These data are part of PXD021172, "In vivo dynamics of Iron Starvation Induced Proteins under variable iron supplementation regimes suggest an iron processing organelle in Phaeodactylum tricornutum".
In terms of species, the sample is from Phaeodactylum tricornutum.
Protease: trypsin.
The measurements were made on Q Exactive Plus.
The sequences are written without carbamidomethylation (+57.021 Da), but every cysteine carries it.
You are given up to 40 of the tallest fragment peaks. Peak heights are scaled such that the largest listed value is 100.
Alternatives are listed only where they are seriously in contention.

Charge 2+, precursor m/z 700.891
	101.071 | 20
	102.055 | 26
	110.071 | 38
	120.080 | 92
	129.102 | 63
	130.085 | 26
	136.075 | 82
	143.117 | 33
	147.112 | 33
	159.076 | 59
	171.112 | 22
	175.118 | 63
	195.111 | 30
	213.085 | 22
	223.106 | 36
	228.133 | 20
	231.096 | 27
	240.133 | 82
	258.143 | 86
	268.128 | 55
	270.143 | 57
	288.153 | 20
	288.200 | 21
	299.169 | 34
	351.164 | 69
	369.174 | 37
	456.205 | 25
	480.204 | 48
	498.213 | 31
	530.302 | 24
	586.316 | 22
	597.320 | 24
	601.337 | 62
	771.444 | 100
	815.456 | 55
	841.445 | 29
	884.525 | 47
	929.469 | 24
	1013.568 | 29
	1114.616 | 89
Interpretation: SSLANLIPASTGAAK
Conf.: about even
Other contenders: n/a
Neutral mass: 1399.767 Da
Annotated peaks: [(129.102, "y1-H2O"), (130.085, "y1-NH3"), (147.112, "y1"), (270.143, "b3-H2O"), (288.153, "b3"), (456.205, "b5-NH3"), (586.316, "b6"), (815.456, "y9")]